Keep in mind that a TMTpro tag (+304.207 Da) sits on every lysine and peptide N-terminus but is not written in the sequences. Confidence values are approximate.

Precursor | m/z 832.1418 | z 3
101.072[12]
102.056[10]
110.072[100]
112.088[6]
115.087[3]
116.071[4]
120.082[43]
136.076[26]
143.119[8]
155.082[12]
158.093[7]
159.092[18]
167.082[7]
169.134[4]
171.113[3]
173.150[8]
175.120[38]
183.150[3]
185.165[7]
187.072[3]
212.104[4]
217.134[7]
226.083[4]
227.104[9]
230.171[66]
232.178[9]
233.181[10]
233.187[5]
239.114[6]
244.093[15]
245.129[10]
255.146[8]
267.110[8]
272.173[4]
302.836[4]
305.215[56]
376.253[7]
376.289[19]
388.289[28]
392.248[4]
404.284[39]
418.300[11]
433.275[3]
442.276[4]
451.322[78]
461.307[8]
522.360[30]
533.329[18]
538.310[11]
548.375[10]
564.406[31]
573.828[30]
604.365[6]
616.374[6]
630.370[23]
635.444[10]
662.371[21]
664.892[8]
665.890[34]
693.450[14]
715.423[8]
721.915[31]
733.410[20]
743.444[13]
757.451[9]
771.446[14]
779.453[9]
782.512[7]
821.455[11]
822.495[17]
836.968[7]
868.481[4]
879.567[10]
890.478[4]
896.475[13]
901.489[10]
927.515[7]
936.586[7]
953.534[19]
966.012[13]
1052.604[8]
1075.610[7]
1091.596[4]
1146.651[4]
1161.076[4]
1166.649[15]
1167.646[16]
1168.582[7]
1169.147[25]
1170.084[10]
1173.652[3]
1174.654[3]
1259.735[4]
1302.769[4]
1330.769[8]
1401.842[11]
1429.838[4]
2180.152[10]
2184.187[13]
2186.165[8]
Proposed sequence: VEEAYKNVMEELK
Posterior probability: 99%
Precursor error: +2.6 ppm | Share of listed intensity explained: 36% | Bond coverage: 12 of 12 | Source protein: Ceramide transfer protein (Cert1, Q9EQG9) | Location: 287-299 | Neutral mass: 2493.404 Da
Peak identities: y1 451.322; y2 564.406; y3 693.450; y4 822.495; y5 953.534; y6 1052.604; y7 1166.649; b1 404.284; b2 533.329; b3 662.371; b4 733.410; b5 896.475; b6++ 664.892; b7++ 721.915; b8++ 771.446; b9++ 836.968; b10++ 901.489; b11++ 966.012; a1 376.289; a5 868.481; immonium E 102.056; immonium Y 136.076; cleaved tag 305.215; y7 iso1 1167.646

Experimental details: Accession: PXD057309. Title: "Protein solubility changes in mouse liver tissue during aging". The material is from Mus musculus. The study examines how protein solubility changes in mouse liver with age, profiling soluble and insoluble (insolubilome) protein fractions. Liver tissue fractions from mice of different ages were TMT 18-plex labelled, pooled and fractionated, so each run holds all conditions. Sample details: run type: fraction series; material: liver; fraction: 48. The sample was digested using trypsin. Mass spectrometer Orbitrap Exploris 480, fragmentation HCD.